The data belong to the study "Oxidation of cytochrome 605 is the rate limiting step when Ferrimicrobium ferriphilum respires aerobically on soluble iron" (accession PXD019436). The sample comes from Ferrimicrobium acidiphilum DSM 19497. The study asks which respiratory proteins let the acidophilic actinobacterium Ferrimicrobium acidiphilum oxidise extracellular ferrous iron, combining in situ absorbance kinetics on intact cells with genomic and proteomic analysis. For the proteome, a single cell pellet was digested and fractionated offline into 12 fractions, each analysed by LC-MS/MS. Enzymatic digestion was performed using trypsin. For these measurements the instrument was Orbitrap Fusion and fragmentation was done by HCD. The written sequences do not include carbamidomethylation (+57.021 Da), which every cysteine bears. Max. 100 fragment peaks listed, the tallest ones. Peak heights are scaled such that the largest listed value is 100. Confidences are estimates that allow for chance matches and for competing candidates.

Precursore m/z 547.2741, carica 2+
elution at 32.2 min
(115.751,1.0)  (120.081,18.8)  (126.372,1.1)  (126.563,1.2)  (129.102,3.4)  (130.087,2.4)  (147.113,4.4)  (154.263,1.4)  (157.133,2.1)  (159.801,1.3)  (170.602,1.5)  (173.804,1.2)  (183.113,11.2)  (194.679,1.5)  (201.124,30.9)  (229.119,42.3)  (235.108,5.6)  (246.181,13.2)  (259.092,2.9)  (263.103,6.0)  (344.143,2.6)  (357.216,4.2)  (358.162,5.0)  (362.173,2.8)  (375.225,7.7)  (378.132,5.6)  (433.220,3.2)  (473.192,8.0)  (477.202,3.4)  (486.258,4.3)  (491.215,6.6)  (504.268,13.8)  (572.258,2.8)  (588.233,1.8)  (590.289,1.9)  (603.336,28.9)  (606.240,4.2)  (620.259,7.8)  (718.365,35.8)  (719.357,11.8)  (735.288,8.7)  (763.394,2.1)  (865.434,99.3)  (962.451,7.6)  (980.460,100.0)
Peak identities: y1 = 147.113 | y2 = 246.181 | y3 = 375.225 | y4 = 504.268 | y5 = 603.336 | y6 = 718.365 | y7 = 865.434 | y7(2+) = 433.220 | y8 = 980.460 | b2 = 229.119 | b4 = 491.215 | b5 = 590.289 | y1-18 = 129.102 | y1-17 = 130.087 | y3-18 = 357.216 | y4-18 = 486.258 | y8-18 = 962.451 | a2 = 201.124 | int DF-28 = 235.108 | int EQ(+0.98) = 259.092 | int DF = 263.103 | int VEQ(+0.98) = 358.162 | int FDV = 362.173 | int DFD = 378.132 | int DVEQ(+0.98) = 473.192 | int DFDV = 477.202 | immonium F = 120.081
Leading candidate: IDFDVEQ(+0.98)VK
Match confidence: confident, 99%
PTMs: deamidation on Q7
Molecular formula: C49H76N10O18
Monoisotopic mass: 1092.5339 Da
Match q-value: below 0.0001
Species: Ferrimicrobium acidiphilum
Precursor neutral mass: 1092.534 Da
Order not shown by the fragments: none